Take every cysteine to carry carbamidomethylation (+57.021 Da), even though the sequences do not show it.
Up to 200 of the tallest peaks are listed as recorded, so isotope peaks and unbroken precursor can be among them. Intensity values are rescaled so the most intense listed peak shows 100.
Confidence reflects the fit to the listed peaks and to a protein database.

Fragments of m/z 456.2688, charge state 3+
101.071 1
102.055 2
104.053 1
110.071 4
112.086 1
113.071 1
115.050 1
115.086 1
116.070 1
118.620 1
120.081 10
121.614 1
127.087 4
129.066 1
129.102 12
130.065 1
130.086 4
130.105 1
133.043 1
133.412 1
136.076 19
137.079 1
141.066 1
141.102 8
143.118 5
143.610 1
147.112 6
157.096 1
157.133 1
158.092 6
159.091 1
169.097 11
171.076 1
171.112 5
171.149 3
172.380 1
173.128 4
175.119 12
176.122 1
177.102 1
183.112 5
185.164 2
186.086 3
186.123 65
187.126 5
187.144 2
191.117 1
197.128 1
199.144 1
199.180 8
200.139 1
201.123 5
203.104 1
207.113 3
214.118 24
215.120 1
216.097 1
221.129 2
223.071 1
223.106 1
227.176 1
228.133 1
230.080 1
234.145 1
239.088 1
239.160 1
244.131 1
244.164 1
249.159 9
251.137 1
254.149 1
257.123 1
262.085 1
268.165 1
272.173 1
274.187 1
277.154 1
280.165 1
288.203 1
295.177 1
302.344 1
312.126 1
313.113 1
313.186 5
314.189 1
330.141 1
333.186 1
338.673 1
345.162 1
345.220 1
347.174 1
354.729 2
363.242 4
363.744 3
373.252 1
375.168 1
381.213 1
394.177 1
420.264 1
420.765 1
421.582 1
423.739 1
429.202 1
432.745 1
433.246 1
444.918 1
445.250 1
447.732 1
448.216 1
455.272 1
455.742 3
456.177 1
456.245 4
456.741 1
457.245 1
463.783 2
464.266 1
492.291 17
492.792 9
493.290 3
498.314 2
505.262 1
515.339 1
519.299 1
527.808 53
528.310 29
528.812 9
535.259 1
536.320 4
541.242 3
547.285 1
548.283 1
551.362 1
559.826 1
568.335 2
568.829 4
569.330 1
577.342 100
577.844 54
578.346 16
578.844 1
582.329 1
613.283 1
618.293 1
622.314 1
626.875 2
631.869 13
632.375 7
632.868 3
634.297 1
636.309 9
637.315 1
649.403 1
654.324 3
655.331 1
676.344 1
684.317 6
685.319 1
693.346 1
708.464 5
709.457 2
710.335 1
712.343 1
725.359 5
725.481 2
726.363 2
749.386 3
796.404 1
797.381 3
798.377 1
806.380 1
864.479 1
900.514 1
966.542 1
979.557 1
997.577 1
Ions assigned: 175.119 y1 +R | 515.339 y4 +ALR | 725.481 y6 +PI | 363.242 y6++ | 420.264 y7++ +N | 463.783 y8++ +S | 492.291 y9++ +G | 527.808 y10++ +A | 577.342 y11++ +V | 626.875 y12++ +V | 214.118 b2 +NV | 313.186 b3 +V | 158.092 y1-NH3 | 498.314 y4-NH3 | 354.729 y6-NH3++ | 966.542 y9-NH3 | 519.299 y10-NH3++ | 568.335 y11-H2O++ | 568.829 y11-NH3++ | 295.177 b3-H2O | 186.123 a2 | 101.071 int(AG-CO) | 129.066 int(AG) | 143.118 int(VA-CO) | 171.112 int(VA) | 171.149 int(VV-CO) | 199.144 int(VV) | 216.097 int(AGS) | 228.133 int(VAG) | 330.141 int(AGSN) | 551.362 int(PIALR) | 112.086 imm(R-NH3) | 176.122 y1 isotope | 187.126 a2 isotope | 215.120 b2 isotope | 314.189 b3 isotope | 363.744 y6++ isotope | 420.765 y7++ isotope | 492.792 y9++ isotope | 493.290 y9++ 2nd isotope | 528.310 y10++ isotope | 528.812 y10++ 2nd isotope | 569.330 y11-NH3++ isotope | 577.844 y11++ isotope | 578.346 y11++ 2nd isotope | 578.844 y11++ 3rd isotope
Potential peptides:
1. NVVAGSNPIALRR - 99%
Formula: C58H103N21O17
Calculated monoisotopic mass: 1365.7841 Da
Mass error: +0.4 ppm
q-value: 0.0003
Neutral mass: 1365.785 Da

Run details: Proteolysis was carried out with trypsin.